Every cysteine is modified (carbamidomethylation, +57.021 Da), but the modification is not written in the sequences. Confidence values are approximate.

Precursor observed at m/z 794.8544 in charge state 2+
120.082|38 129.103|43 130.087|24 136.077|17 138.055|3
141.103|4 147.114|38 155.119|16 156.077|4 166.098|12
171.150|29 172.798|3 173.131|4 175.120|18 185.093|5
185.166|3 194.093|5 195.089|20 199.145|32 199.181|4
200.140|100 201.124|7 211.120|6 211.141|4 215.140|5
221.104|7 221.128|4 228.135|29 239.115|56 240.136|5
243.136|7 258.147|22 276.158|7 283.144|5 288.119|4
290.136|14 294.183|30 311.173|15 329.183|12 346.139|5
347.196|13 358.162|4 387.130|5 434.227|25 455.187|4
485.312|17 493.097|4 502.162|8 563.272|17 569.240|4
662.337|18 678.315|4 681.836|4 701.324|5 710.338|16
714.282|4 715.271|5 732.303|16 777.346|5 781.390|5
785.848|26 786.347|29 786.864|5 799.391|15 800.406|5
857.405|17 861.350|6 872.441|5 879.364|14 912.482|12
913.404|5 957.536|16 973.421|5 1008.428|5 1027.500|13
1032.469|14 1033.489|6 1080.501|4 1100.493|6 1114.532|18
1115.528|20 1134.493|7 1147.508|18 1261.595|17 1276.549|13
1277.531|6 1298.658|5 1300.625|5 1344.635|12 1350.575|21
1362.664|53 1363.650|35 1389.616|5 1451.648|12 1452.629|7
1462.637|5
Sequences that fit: {"HTTDNYFFESAEK": "confident"}
Molecular formula: C71H97N17O25 | Monoisotopic mass: 1587.6842 Da | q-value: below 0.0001 | Measured neutral mass: 1587.694 Da | Residues whose order the peaks leave open: T3-D4
Assigned peaks: 120.082 imm(F); 129.103 y1-H2O; 130.087 y1-NH3; 136.077 imm(Y); 147.114 y1; 211.120 a2; 221.104 b2-H2O; 239.115 b2; 258.147 y2-H2O; 276.158 y2; 288.119 int ESA; 329.183 y3-H2O; 347.196 y3; 434.227 y4; 455.187 b4; 563.272 y5; 569.240 b5; 710.338 y6; 714.282 b6-H2O; 715.271 b6-NH3; 732.303 b6; 785.848 prec-H2O^2+; 786.347 prec-NH3^2+; 857.405 y7; 861.350 b7-H2O; 879.364 b7; 1008.428 b8-H2O; 1134.493 y9; 1350.575 y11; 1451.648 y12

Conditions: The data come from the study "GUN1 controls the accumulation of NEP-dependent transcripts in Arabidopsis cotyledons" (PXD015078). Sampled organism(s): Arabidopsis thaliana. Experimental condition: strain: Col-0; genotype: wild type; material: seedlings (cotyledons); treatment: lincomycin; time: 6 days after sowing; extract: soluble protein fraction. Proteolytic enzyme: trypsin. Spectrometer: Q Exactive.